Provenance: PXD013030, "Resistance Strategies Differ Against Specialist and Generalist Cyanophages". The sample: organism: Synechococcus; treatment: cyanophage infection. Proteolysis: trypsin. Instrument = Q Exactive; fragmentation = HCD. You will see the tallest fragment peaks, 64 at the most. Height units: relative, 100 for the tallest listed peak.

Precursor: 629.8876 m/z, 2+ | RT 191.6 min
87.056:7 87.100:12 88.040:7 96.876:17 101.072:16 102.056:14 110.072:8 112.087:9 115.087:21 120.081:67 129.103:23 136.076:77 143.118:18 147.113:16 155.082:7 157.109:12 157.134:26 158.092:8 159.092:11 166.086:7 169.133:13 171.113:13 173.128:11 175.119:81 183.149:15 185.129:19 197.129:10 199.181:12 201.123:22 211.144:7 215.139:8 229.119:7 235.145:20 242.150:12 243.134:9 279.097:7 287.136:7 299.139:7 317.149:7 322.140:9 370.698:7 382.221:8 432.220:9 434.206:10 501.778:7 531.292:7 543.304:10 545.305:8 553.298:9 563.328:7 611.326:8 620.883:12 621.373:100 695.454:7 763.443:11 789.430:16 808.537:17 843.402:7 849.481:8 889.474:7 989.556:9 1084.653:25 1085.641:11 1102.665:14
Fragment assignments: 102.056 is imm. E | 112.087 is imm. R-NH3 | 120.081 is imm. F | 157.109 is y1-H2O | 158.092 is y1-NH3 | 175.119 is y1 | 242.150 is int(LGA) | 287.136 is y2-NH3 | 434.206 is y3-NH3 | 620.883 is prec-H2O²⁺ | 621.373 is prec-NH3²⁺ | 695.454 is b7 | 808.537 is b8 | 1084.653 is b10 | 1085.641 is y10-NH3 | 1102.665 is y10
Peptide call: RLGALIALFER - fairly high
Modifications: none | Elemental formula: C58H99N17O14 | Matched intensity: 40% | Cleavages seen: 4 of 10 | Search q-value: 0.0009 | Order not shown by the fragments: L2-A7, F9-E10